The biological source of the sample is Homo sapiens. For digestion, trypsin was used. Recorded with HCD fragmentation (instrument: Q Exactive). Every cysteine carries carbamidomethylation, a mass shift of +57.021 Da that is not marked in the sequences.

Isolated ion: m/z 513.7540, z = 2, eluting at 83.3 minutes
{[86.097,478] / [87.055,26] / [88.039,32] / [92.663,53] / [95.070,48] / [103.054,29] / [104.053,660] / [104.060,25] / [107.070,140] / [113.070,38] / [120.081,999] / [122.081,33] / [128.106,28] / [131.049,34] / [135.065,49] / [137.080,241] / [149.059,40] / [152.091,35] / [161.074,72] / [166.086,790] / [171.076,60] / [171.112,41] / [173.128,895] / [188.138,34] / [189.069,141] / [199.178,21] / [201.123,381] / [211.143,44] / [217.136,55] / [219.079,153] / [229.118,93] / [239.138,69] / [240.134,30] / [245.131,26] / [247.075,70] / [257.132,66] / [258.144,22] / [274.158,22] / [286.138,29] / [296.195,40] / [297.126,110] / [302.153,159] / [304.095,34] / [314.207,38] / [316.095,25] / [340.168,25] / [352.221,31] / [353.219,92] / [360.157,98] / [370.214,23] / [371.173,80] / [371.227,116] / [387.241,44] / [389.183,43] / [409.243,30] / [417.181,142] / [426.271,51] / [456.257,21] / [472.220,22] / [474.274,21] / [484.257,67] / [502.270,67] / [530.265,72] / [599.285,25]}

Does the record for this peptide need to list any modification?
No.

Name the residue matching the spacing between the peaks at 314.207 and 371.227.
The residue matching the gap of 57.020 is glycine (G), residue mass 57.021.

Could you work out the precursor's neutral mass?
1025.493 Da, calculated as (m/z − 1.00728) × 2.

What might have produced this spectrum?
SIIGMIDMF (prob. 99%)

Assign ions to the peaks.
m/z 86.10: Imm-L/I
m/z 88.04: Imm-D
m/z 104.05: Imm-M
m/z 120.08: Imm-F
m/z 161.07: int. GM-CO
m/z 166.09: y1
m/z 171.11: int. IG
m/z 173.13: a2
m/z 189.07: int. GM
m/z 201.12: b2
m/z 217.14: int. MI-CO
m/z 219.08: int. DM-CO
m/z 229.12: int. ID
m/z 245.13: int. MI
m/z 247.08: int. DM
m/z 296.20: b3-H2O
m/z 297.13: y2
m/z 302.15: int. IGM
m/z 314.21: b3
m/z 353.22: b4-H2O
m/z 360.16: int. MID
m/z 371.23: b4
m/z 417.18: int. GMID
m/z 474.27: a5
m/z 484.26: b5-H2O
m/z 502.27: b5

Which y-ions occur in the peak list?
y1 and y2.

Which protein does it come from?
Protein S100-A7A (S100A7A, Q86SG5), residues 9 to 17; it is shared, with other genes numbering 1.

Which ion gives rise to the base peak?
The peak at m/z 120.081 belongs to Imm-F, i.e. the immonium ion of phenylalanine.

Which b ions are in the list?
b2, b3, b4 and b5.